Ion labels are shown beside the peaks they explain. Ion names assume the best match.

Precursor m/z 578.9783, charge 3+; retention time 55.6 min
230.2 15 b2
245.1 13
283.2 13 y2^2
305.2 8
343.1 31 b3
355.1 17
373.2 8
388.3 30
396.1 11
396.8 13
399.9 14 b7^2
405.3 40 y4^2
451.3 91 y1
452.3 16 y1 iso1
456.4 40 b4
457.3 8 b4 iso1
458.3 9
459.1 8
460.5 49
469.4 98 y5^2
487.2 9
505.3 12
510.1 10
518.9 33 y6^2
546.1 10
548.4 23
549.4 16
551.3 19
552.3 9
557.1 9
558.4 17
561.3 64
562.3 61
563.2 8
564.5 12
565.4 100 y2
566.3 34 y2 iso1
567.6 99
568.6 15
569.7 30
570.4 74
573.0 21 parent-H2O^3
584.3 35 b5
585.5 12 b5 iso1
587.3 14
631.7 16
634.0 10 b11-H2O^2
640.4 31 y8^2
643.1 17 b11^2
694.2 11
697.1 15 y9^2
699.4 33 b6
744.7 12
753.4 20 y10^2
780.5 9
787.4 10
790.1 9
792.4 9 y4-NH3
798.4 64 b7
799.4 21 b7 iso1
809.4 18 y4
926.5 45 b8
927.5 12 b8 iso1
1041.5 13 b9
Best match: TQLLQDVQDENK(tmtpro) [secure, 99%]
Mods: a TMTpro tag on K12
Chemical formula: C67[13C]7H124N18[15N]2O27
Error: +0.6 ppm
Neutral mass: 1733.913 Da

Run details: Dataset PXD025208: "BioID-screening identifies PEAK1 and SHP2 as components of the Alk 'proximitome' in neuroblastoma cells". This sample is of Homo sapiens origin. Streptavidin pull-down of biotinylated proteins, on-bead LysC/trypsin digestion, TMTpro 16-plex labelling, high-pH reversed-phase fractionation into 5 fractions; nanoLC C18 on Orbitrap Fusion Lumos, SPS-MS3 reporter quantitation. Protease for the digest: trypsin. Precursors were fragmented using CID; instrument: Orbitrap Fusion Lumos. Fragment tolerance: 0.5 m/z.